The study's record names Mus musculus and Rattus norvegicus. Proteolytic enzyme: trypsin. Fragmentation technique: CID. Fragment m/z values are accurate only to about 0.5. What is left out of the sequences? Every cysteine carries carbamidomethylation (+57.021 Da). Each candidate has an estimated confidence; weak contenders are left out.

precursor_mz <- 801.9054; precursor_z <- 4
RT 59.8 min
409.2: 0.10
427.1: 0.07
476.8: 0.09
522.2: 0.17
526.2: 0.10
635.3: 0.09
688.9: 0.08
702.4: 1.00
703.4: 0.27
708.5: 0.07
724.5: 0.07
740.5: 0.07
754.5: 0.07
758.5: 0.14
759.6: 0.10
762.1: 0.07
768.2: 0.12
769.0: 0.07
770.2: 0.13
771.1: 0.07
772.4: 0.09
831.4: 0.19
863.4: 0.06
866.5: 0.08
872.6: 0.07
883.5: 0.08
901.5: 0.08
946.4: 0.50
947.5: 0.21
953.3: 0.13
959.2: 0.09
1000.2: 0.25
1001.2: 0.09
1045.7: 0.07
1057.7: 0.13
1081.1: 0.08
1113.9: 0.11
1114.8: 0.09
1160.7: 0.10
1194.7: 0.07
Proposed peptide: NSKPVHTTILN[+0.9840]PHIHLM[+15.9949]GDESACIAYIR (confidence 55%)
Peak annotations: y4 (522.2), y5 (635.3), y7 (866.5), y8 (953.3), y17++ (1000.2), y18++ (1057.7), y19++ (1113.9), y25+++ (959.2), b4 (427.1), b5 (526.2), b4-H2O (409.2), b19-H2O+++ (702.4)